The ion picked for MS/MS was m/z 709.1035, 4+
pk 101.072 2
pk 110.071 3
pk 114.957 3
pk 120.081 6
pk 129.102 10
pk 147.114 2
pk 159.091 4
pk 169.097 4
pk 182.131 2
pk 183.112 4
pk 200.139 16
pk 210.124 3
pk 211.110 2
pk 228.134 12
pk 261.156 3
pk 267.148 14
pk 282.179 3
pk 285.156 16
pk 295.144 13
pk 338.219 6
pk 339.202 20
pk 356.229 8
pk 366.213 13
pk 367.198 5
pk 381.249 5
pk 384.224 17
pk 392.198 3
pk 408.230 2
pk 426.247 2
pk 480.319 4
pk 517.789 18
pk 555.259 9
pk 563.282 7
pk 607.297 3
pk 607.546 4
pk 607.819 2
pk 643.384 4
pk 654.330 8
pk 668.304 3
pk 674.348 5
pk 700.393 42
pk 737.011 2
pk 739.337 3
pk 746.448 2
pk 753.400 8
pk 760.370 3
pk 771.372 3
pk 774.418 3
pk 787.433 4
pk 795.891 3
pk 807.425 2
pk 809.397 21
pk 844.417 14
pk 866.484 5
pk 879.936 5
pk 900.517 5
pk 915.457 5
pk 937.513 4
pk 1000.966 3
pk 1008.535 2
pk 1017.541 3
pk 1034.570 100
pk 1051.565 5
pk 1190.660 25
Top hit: FFLPPSEWAAPAWELRGDEAHHAAK
Est. probability: 0.90
Competing matches: none found
Formula: C133H185N35O35; Share of listed intensity explained: 25%; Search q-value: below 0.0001
What each peak is: immonium H (110.07), immonium F (120.08), y1-H2O (129.10), y1 (147.11), immonium W (159.09), y2-H2O (200.14), a2 (267.15), b2 (295.14), b3 (408.23), y4 (426.25), y15+++ (563.28), y22++++ (607.30), y22++++ M+1 (607.55), y13++ (760.37), y14++ (795.89), y22+++ (809.40), y15++ (844.42), y16++ (879.94), y17++ (915.46)
Probably co-isolated: QVGVPAIVVYMNK, charge 2, m/z 709.40; its peaks: b2 (228.13), y2 (261.16), b3 (285.16), b4 (384.22), y3 (392.20), y4 (555.26), y5 (654.33), y6 (753.40), y7 (866.48), y8 (937.51), y9 (1034.57), y11 (1190.66)

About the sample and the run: The analysed material came from Akkermansia muciniphila ATCC BAA-835. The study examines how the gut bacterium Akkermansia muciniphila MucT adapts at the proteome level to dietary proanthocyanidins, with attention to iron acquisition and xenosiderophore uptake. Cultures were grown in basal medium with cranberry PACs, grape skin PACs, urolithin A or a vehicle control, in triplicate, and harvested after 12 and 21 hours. Conditions of this sample: strain: MucT (ATCC BAA-835); material: cells; medium: basal medium; treatment: vehicle control; time: 12 h. Proteolysis: trypsin. The instrument was Orbitrap Exploris 480, and the fragmentation method was HCD.